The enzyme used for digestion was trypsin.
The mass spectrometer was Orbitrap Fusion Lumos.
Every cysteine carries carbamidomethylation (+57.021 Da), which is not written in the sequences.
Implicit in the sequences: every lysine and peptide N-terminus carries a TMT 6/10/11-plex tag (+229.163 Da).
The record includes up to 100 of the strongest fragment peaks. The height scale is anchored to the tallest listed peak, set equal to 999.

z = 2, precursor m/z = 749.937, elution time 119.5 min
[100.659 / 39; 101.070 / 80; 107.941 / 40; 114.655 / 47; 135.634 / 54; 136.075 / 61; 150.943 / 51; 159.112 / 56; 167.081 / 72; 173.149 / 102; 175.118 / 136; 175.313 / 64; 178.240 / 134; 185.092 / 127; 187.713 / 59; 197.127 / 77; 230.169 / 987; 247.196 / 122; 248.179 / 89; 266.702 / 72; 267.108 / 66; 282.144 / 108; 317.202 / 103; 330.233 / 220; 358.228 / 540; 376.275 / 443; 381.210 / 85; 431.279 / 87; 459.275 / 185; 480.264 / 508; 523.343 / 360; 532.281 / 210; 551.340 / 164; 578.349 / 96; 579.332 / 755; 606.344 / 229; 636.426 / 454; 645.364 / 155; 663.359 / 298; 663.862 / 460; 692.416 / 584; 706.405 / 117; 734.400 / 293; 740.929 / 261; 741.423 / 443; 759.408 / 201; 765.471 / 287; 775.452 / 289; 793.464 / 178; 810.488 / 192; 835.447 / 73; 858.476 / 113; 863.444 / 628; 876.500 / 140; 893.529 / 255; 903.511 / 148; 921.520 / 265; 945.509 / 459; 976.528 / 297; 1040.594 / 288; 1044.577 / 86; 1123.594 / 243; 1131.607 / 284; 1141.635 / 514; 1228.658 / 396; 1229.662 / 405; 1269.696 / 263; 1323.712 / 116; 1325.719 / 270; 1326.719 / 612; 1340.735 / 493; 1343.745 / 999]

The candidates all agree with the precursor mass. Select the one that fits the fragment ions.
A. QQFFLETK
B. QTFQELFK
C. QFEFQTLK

QTFQELFK (B). b and y ions matched in the spectrum: 4 for A, 14 for B and 4 for C.

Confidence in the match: 99%
Peak assignments: 230.169: whole tag | 863.444: b5 | 358.228: b1 | 1141.635: y7 | 636.426: y3 | 376.275: y1 | 741.423: precursor-NH3²⁺ | 523.343: y2 | 976.528: b6 | 734.400: b4 | 1040.594: y6 | 765.471: y4 | 740.929: precursor-H2O²⁺ | 893.529: y5 | 1123.594: b7 | 606.344: b3 | 330.233: a1 | 459.275: b2 | 876.500: y5-NH3 | 706.405: a4 | 578.349: a3 | 431.279: a2 | 101.070: immonium Q | 835.447: a5